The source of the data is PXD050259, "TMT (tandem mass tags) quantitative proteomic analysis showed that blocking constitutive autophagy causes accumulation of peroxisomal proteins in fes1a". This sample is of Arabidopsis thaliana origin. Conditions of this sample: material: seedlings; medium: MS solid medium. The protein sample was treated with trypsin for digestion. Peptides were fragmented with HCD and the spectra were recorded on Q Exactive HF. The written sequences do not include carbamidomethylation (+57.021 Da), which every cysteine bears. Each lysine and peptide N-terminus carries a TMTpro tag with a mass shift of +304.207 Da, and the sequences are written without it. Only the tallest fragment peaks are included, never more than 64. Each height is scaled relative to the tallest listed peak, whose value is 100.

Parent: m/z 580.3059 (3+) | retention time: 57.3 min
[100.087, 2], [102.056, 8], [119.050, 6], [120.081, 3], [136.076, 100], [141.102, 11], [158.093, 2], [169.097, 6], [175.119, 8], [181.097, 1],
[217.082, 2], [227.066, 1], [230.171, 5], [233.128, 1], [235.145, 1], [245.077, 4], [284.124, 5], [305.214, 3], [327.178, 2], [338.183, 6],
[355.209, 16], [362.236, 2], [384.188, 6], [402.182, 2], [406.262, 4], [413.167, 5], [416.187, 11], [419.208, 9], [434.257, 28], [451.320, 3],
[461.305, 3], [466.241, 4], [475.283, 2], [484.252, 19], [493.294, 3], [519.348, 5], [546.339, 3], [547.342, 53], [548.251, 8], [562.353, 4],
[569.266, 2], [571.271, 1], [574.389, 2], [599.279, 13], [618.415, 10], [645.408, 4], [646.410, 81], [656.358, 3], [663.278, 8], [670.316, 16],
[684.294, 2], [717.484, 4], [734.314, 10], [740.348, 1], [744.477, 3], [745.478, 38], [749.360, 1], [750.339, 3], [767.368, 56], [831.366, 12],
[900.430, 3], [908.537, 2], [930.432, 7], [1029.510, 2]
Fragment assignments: 102.056 imm(E), 136.076 imm(Y), 141.102 internal PA-CO, 158.093 y1-NH3, 169.097 internal PA, 175.119 y1, 217.082 internal DE-CO, 227.066 internal DE-H2O, 245.077 internal DE, 284.124 internal PAD, 305.214 cleaved tag, 355.209 y3-CH4SO, 384.188 y7-CH4SO^2+, 402.182 y3-NH3, 406.262 a1, 413.167 internal PADE, 416.187 y7^2+, 419.208 y3, 434.257 b1, 484.252 y4-CH4SO, 519.348 a2, 547.342 b2, 548.251 y4, 599.279 y5-CH4SO, 618.415 a3, 646.410 b3, 663.278 y5, 670.316 y6-CH4SO, 717.484 a4, 734.314 y6, 745.478 b4, 767.368 y7-CH4SO, 831.366 y7, 908.537 b5, 930.432 y8-CH4SO
Best hit: ELVVYPADEPM(ox)R (high)
Modifications: oxidation on M11; Calculated mass: 1737.8932 Da; Precursor mass error: +1.5 ppm; Share of listed intensity explained: 88%; Neutral mass: 1737.896 Da; Stretches of unproven order: P10-M11